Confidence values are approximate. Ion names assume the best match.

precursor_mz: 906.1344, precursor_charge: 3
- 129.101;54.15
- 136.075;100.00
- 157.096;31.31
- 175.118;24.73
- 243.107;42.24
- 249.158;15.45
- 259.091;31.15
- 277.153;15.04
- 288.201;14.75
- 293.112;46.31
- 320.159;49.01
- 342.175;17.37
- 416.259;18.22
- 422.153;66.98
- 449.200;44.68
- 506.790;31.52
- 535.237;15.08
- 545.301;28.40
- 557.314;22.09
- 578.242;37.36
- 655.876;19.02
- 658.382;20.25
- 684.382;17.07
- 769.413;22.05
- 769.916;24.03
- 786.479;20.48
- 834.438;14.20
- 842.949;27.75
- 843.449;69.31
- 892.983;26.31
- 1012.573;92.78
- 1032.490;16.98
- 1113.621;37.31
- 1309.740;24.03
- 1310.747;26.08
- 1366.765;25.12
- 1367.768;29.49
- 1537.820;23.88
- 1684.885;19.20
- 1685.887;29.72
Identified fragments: 129.10 = a1; 136.08 = imm Y; 157.10 = b1; 175.12 = y1; 243.11 = int(NQ); 259.09 = int(EE); 288.20 = y2; 293.11 = int(YE); 320.16 = b2; 342.18 = int(NQV); 416.26 = y3; 422.15 = int(YEE); 449.20 = b3; 506.79 = y8++; 535.24 = int(YEEI); 545.30 = y4; 557.31 = y9++; 578.24 = b4; 658.38 = y5; 769.41 = y14++; 769.92 = y14++ M+1; 786.48 = y6; 834.44 = y15-NH3++; 842.95 = y15++; 1012.57 = y8; 1032.49 = b8; 1113.62 = y9; 1309.74 = y11; 1310.75 = y11 M+1; 1366.77 = y12; 1367.77 = y12 M+1; 1537.82 = y14; 1684.89 = y15; 1685.89 = y15 M+1
Best match: (carb)-LYEEINQVFGNGPVTPEKIEQLR, 99%
PTMs: carbamylation on the N-terminus
Molecular formula: C121H190N32O39
Explained intensity: 87%
Protein: Cytochrome P450 20A1 (CYP20A1, Q6UW02)

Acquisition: The sample was obtained from Homo sapiens. Conditions of this sample: clinical group: histologically normal; time: fetal; material: testis; extract: basic reversed-phase peptide fractionation; method: basic reversed-phase fractionation, LTQ Orbitrap Elite; fraction: 24. For digestion, trypsin was used. The data were collected using HCD fragmentation.